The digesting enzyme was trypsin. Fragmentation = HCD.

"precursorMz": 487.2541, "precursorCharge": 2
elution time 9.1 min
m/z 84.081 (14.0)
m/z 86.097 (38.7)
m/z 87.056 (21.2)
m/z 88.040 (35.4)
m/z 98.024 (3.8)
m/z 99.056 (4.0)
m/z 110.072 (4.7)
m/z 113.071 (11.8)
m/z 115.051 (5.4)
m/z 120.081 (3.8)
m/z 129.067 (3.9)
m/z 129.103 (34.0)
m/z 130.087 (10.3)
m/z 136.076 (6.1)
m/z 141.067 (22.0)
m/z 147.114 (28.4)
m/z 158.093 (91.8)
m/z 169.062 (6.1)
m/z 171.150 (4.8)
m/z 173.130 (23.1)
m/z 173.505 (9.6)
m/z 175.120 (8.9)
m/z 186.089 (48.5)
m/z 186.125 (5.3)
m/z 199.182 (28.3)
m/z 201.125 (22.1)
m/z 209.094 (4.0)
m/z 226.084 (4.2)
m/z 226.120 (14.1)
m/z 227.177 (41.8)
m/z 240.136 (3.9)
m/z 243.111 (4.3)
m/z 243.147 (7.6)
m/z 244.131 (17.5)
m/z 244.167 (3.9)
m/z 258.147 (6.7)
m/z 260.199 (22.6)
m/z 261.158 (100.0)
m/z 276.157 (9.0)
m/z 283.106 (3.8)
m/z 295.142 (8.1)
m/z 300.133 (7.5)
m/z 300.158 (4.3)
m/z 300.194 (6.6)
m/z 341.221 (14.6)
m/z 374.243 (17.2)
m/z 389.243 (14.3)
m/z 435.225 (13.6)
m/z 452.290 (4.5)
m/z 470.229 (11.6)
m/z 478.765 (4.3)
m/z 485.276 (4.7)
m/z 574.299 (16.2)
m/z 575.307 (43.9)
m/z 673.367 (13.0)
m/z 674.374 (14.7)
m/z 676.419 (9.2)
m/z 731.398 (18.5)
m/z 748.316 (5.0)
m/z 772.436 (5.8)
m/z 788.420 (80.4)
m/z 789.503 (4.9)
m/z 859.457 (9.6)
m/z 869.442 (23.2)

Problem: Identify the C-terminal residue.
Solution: K (lysine).

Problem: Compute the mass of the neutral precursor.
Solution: 972.494 Da; that is (m/z − 1.00728) times 2.

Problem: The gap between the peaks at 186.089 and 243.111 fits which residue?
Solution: Difference 57.022, in line with glycine (G) (residue mass 57.021).

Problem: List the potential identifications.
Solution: NAGGVGELEK
How sure: high, 99%

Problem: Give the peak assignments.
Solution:
  84.08 K-NH3 immonium
  86.10 L/I immonium
  87.06 a1+
  115.05 internal-GG
  129.07 internal-AG
  129.10 y1-H2O+
  130.09 y1-NH3+
  147.11 y1+
  158.09 a2+
  169.06 b2-NH3+
  186.09 b2+
  226.08 b3-NH3+
  243.11 b3+
  258.15 y2-H2O+
  276.16 y2+
  283.11 b4-NH3+
  300.13 b4+
  300.16 internal-GEL
  389.24 y3+
  575.31 y5+
  674.37 y6+
  731.40 y7+
  788.42 y8+
  859.46 y9+